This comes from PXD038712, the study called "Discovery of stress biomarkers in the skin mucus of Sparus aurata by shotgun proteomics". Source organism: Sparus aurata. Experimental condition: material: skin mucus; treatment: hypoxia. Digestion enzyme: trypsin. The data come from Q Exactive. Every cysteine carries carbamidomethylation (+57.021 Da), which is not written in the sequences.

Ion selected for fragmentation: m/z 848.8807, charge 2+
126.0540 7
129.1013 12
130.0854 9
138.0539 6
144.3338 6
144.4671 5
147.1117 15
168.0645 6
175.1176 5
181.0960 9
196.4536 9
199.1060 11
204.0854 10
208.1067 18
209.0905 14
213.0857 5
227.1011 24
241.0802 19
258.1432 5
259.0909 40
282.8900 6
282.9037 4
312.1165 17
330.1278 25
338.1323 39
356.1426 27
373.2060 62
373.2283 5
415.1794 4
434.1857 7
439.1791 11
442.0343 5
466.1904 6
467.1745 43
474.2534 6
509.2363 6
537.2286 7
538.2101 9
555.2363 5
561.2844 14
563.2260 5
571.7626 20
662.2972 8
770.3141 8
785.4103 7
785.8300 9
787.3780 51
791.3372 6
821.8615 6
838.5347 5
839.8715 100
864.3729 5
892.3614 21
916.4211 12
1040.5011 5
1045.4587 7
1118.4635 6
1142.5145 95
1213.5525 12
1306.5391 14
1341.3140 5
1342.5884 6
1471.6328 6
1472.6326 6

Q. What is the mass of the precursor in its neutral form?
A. Evaluating 2 × (m/z − 1.00728) gives 1695.747 Da.

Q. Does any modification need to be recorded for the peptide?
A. No.

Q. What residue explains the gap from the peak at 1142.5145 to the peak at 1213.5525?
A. A residue mass of 71.0371, that of alanine (A), matches the observed gap of 71.0380.

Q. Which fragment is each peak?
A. {"147.11": "y1 +K", "373.21": "y3 +PE", "474.25": "y4 +T", "561.28": "y5 +S", "787.38": "y7 +PE", "916.42": "y8 +E", "1045.46": "y9 +E", "1142.51": "y10 +P", "571.76": "y10++", "1213.55": "y11 +A", "1342.59": "y12 +E", "1471.63": "y13 +E", "555.24": "b5", "129.10": "y1-H2O", "130.09": "y1-NH3", "258.14": "y2-H2O", "208.11": "b2-H2O", "209.09": "b2-NH3", "338.13": "b3-NH3", "466.19": "b4-H2O", "467.17": "b4-NH3", "537.23": "b5-H2O", "538.21": "b5-NH3", "892.36": "b8-H2O", "1118.46": "b10-H2O", "1306.54": "b12-H2O", "839.87": "parent-H2O++", "181.10": "TP-H2O internal", "199.11": "TP internal", "227.10": "PE internal", "241.08": "EE-H2O internal", "259.09": "EE internal", "312.12": "EEA-H2O internal", "330.13": "EEA internal", "356.14": "PEE internal", "415.18": "PEST internal", "1472.63": "y13 M+1"}

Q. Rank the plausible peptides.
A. QPEEAPEEPESTPEK, probability 99%

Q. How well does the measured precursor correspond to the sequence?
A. The calculated m/z equals 848.8810; accordingly, the error equals -0.4 ppm.

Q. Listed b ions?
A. b5.

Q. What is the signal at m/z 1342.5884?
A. m/z 1342.5884 = y12; the last 12 residues (EAPEEPESTPEK), charge 1+.